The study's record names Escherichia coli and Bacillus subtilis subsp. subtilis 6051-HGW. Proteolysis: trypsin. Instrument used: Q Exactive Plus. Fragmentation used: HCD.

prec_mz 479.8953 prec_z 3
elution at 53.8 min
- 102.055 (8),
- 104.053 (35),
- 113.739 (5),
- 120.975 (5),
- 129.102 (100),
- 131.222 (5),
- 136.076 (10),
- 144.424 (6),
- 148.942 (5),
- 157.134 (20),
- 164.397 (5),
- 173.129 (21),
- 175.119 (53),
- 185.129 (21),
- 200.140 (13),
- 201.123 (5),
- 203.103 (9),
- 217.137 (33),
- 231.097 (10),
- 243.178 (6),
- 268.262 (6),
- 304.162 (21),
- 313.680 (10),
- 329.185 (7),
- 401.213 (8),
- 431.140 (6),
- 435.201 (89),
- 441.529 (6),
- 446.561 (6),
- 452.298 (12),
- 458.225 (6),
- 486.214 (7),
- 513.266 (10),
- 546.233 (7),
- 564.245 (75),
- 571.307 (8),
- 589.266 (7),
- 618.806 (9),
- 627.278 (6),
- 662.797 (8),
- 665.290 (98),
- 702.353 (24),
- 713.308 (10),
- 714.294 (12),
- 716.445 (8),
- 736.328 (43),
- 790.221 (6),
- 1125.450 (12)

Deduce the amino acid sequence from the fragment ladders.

The precursor sits at m/z 479.8953 with charge 3+, so the neutral mass is 1436.664 Da.

y ladder, read from the C-terminal end, beginning with water plus a proton (19.018):
y1 175.119: +156.101 = R
y2 304.162: +129.043 = E
y3 435.201: +131.039 = M
y4 564.245: +129.044 = E
y5 665.290: +101.045 = T
y6 736.328: +71.038 = A
y? 1125.450: +389.122 = a stretch that the mass alone does not identify
Last y -> MH+ (whole peptide): 312.22 = tentatively R + R

From the N-terminus, the b series, with one proton (1.007) as its origin:
b2 185.129: +184.122 = a gap that could be A + L/I
b? 571.307: +386.178 = a stretch that the mass alone does not identify
b? 702.353: +131.046 = M

b 185.129 plus y 1125.450 differs from the neutral mass plus two protons by 128.10 = K
b 571.307 plus y 1125.450 differs from the neutral mass plus two protons by 258.08 = tentatively E + E

The steps fix {184.122}K{258.08}MATEMER, where a mass stands for residues that they leave open.

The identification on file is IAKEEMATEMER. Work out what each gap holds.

- IA: calculated 184.121, observed 184.122
- EE: calculated 258.085, observed 258.08
Whole peptide: calculated 1436.664 Da, measured 1436.664.

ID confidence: firm
Labelled peaks:
| m/z | ion |
|---|---|
| 102.055 | imm E |
| 104.053 | imm M |
| 157.134 | a2 |
| 175.119 | y1 |
| 185.129 | b2 |
| 200.140 | AK internal |
| 203.103 | TE-CO internal |
| 231.097 | TE internal |
| 304.162 | y2 |
| 435.201 | y3 |
| 458.225 | AKEE internal |
| 546.233 | y4-H2O |
| 564.245 | y4 |
| 571.307 | b5 |
| 627.278 | y10^2 |
| 662.797 | y11^2 |
| 665.290 | y5 |
| 702.353 | b6 |
| 736.328 | y6 |
| 1125.450 | y9 |